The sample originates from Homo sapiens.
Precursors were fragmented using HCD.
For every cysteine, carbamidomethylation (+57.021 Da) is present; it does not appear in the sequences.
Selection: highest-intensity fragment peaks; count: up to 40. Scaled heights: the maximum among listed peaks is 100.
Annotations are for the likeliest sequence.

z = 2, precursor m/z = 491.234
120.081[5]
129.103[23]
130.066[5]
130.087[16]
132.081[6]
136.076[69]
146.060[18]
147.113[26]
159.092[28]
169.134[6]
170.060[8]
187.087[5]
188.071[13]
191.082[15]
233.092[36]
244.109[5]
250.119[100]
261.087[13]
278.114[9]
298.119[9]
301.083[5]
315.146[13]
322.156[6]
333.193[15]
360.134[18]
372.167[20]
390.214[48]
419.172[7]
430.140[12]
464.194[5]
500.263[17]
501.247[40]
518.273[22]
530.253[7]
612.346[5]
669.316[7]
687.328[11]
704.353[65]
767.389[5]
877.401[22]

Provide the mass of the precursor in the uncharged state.
A neutral mass of 980.453 Da follows from (m/z − 1.00728) × 2.

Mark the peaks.
147.113 (y(1)+ +K) | 333.193 (y(2)+ +W) | 390.214 (y(3)+ +G) | 518.273 (y(4)+ +Q) | 704.353 (y(5)+ +W) | 278.114 (b(2)+ +NY) | 464.194 (b(3)+ +W) | 129.103 (y(1)-H2O+) | 130.087 (y(1)-NH3+) | 500.263 (y(4)-H2O+) | 501.247 (y(4)-NH3+) | 687.328 (y(5)-NH3+) | 261.087 (b(2)-NH3+) | 250.119 (a(2)+) | 244.109 (internal GW) | 315.146 (internal WQ) | 372.167 (internal WQG) | 136.076 (Y immonium) | 159.092 (W immonium)

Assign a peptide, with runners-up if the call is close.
{"NYWQGWK": 0.99}

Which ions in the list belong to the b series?
b2 and b3.

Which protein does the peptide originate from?
Lysozyme-like protein 1 (LYZL1, Q6UWQ5), residues 124 to 130; number of other genes with the same peptide: 1.

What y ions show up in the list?
y1, y2, y3, y4 and y5.

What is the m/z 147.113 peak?
For m/z 147.113, the assignment is y(1)+: the last residue (K), charge 1+.